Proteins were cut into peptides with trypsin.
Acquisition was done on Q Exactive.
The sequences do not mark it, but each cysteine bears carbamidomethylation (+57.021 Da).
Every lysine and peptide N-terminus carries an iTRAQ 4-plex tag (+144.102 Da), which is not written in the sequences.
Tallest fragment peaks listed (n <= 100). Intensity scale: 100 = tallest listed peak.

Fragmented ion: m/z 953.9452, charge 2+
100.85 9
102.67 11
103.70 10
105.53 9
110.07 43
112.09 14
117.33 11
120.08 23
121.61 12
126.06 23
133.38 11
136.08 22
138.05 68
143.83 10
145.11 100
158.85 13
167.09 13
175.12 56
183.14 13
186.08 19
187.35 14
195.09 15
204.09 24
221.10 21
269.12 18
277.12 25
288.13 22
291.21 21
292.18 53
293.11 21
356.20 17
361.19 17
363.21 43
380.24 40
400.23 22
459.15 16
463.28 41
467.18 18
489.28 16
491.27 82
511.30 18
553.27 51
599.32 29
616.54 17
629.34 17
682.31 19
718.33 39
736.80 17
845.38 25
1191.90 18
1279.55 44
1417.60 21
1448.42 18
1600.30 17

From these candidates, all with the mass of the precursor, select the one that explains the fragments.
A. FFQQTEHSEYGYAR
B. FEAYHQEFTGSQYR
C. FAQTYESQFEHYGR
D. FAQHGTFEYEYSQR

D (FAQHGTFEYEYSQR). b and y ions matched: 3 for A, 3 for B, 4 for C and 8 for D.

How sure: very high, 99%
Assigned peaks: 110.07 imm H, 112.09 imm R-NH3, 120.08 imm F, 136.08 imm Y, 145.11 intact tag, 175.12 y1, 292.18 b1, 363.21 b2, 463.28 a3, 491.27 b3, 553.27 y4, 682.31 y5, 845.38 y6, 1279.55 y10